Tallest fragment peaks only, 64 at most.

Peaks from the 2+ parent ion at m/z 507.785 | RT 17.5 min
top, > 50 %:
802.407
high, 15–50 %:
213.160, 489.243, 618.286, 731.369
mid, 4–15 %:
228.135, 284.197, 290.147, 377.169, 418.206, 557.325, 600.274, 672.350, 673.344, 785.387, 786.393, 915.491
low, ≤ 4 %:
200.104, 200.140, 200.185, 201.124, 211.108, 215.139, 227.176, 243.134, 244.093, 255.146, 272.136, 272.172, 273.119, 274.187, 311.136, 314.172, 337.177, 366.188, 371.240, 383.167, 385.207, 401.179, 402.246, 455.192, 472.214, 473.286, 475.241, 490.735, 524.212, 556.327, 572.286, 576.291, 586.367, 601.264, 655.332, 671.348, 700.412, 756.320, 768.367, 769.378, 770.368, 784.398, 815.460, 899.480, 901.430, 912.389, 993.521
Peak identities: 290.147 (y2) | 418.206 (y3) | 489.243 (y4) | 618.286 (y5) | 731.369 (y6) | 366.188 (y6 2+) | 802.407 (y7) | 915.491 (y8) | 213.160 (b2) | 284.197 (b3) | 272.136 (y2-H2O) | 273.119 (y2-NH3) | 401.179 (y3-NH3) | 472.214 (y4-NH3) | 600.274 (y5-H2O) | 601.264 (y5-NH3) | 784.398 (y7-H2O) | 785.387 (y7-NH3) | 200.104 (int. AQ) | 215.139 (int. LE-CO) | 243.134 (int. LE) | 244.093 (int. QD) | 314.172 (int. ALE) | 385.207 (int. ALEA)
Candidates:
- VLALEAQDR | 99%
Modifications: none | Molecular formula: C43H75N13O15 | Explained intensity: 72% | Bond coverage: 7 of 8 | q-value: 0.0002 | Measured neutral mass: 1013.555 Da | Residues whose order the peaks leave open: D8-R9

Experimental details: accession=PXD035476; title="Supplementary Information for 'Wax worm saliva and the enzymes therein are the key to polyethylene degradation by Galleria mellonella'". The sample under study is from Galleria mellonella. Sample conditions: material: saliva; time: larva; medium: beeswax. The digest was prepared with trypsin. Instrument | Q Exactive HF.